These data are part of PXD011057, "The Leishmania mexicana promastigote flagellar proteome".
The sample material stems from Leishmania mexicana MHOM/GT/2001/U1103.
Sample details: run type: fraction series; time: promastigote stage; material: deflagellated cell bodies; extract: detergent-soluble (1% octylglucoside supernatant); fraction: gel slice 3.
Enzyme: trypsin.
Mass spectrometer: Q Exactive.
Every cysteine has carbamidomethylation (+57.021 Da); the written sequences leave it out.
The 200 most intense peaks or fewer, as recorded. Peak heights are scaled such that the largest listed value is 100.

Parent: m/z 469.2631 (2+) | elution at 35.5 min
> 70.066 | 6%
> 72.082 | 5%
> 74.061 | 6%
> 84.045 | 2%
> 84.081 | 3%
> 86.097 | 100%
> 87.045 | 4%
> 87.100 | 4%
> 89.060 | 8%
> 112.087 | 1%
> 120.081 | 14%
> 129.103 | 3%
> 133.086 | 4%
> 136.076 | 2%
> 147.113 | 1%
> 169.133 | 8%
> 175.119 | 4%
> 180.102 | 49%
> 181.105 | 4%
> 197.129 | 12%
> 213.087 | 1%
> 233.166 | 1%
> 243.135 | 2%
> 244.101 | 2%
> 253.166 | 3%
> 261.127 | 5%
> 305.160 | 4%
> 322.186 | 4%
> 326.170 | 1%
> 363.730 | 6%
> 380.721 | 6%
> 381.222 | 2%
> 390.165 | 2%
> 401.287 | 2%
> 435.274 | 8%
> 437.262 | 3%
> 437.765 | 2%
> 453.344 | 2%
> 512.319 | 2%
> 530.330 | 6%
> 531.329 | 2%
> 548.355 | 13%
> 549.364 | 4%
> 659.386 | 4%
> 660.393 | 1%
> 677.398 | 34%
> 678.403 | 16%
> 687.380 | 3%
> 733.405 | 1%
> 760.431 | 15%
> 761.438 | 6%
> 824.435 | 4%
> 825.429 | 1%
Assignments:
  84.045 imm. E-18
  86.097 imm. L/I
  87.100 imm. L/I+i
  112.087 imm. R-17
  120.081 imm. F
  175.119 y1
  197.129 b2-64
  243.135 int(LE)
  261.127 b2
  326.170 b3-64
  390.165 b3
  401.287 y3
  437.262 parent-64^2
  437.765 parent-64^2+i
  548.355 y4
  659.386 y5-18
  660.393 y5-18+i
  677.398 y5
  678.403 y5+i
Leading candidate: M[Oxidation]LEFLLR (near certain)
Mods: oxidation on M1
Formula: C43H72N10O11S
Calculated monoisotopic mass: 936.5103 Da
Precursor error: +1.5 ppm
Matched intensity: 54%
Bond coverage: 4 of 6
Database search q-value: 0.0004
Protein match: Uncharacterized protein (LMXM_36_6420, E9AU78)
Location: 1-7
Organism: Leishmania mexicana
Order not fixed by the main ion series: M1-L2